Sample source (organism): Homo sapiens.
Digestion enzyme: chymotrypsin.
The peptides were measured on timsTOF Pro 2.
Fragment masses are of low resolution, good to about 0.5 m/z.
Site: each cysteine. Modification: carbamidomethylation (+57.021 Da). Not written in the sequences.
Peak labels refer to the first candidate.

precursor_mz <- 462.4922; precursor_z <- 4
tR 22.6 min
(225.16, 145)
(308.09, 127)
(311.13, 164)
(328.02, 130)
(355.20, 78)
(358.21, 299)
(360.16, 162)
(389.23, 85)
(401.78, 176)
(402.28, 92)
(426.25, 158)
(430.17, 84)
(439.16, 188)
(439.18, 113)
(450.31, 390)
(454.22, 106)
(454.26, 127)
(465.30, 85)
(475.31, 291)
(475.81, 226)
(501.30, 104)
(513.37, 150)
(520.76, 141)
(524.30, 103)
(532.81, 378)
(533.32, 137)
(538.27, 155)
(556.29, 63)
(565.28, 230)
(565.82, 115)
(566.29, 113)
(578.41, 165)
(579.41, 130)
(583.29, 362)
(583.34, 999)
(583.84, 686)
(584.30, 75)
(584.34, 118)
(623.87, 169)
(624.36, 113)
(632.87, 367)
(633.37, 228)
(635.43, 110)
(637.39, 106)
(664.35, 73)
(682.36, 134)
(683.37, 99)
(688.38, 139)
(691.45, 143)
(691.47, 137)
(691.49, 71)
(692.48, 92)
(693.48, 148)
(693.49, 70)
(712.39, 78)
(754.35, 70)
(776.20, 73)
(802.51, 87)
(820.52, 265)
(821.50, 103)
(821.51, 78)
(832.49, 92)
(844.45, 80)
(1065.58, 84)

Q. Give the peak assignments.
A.
  450.31 y3+
  578.41 y4+
  691.45 y5+
  820.52 y6+
  475.31 y7++
  532.81 y8++
  632.87 y10++
  454.26 b4+
  682.36 b6+
  635.43 b11++
  802.51 y6-H2O+
  225.16 b2-NH3+
  565.28 b5-H2O+
  664.35 b6-H2O+
  754.35 b13-H2O++
  832.49 b14-H2O++
  426.25 a4+
  583.29 b5+ or y9++
  821.50 y6+ isotope

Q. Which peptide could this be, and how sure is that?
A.
  QIDPEVTDEEIKKRF	0.99

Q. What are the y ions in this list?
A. y3, y4, y5, y6, y7, y8 and y10.